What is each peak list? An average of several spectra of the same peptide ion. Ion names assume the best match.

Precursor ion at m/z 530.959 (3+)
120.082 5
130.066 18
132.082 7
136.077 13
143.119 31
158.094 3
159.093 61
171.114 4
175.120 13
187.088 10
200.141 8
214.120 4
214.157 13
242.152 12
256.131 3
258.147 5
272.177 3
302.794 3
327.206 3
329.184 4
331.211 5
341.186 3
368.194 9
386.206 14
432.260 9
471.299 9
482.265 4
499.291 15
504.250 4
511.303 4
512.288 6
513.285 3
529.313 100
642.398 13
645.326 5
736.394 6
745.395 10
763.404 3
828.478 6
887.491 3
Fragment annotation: {"y1 +R": 175.120, "y3 +GV": 331.211, "y4 +T": 432.260, "y5 +P": 529.313, "y6 +L": 642.398, "y7 +W": 828.478, "b1 +(cam)-L": 171.114, "b2 +A": 242.152, "b3 +S": 329.184, "b4 +G": 386.206, "b5 +L": 499.291, "b7 +YT": 763.404, "y1-17": 158.094, "y5-18": 511.303, "y5-17": 512.288, "b4-18": 368.194, "b7-18": 745.395, "a1": 143.119, "a2": 214.157, "a5": 471.299, "internal PTG": 256.131, "internal SGL": 258.147, "imm. Y": 136.077, "imm. W": 159.093, "y5-17+i": 513.285}
Best match: (cam)-LASGLYTWLPTGVR 0.99
Monoisotopic mass: 1589.8566 Da | Intensity explained: 81% | Cleavages seen: 11 of 13

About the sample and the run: Origin (species): Escherichia coli. Method used for fragmentation: HCD.